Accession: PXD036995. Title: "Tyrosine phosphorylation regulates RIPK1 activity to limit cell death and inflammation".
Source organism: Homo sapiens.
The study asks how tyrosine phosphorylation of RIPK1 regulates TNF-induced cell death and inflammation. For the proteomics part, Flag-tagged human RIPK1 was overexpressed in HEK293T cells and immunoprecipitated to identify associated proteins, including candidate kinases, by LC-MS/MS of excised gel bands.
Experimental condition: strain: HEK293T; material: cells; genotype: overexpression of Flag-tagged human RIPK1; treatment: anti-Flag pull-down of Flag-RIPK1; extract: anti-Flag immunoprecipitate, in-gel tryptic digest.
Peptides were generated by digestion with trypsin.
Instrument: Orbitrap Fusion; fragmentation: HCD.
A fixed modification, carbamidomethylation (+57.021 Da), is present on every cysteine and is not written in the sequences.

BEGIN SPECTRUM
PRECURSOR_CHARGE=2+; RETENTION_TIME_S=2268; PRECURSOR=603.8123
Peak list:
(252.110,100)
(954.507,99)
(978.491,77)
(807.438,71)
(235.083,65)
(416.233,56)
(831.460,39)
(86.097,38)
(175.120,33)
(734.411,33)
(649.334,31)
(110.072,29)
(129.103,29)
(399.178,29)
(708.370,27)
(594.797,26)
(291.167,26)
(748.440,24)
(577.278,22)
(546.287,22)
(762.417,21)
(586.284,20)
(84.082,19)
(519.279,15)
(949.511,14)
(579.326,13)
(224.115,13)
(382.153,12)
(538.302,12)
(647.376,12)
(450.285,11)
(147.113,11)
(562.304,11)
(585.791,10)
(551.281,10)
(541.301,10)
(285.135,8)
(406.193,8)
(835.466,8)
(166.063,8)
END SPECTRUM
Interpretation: EQNSPIYISR
How sure: high
Chemical formula: C52H83N15O18
Calculated mass: 1205.6041 Da
Share of listed intensity explained: 14%
Bonds covered: 5 of 9
Stretches of unproven order: E1-Q2, P5-I6, Y7-S9
Identified fragments:
m/z 175.120: y1
m/z 538.302: y4
m/z 748.440: y6
m/z 835.466: y7
m/z 949.511: y8
m/z 594.797: prec-H2O++
m/z 86.097: imm. L/I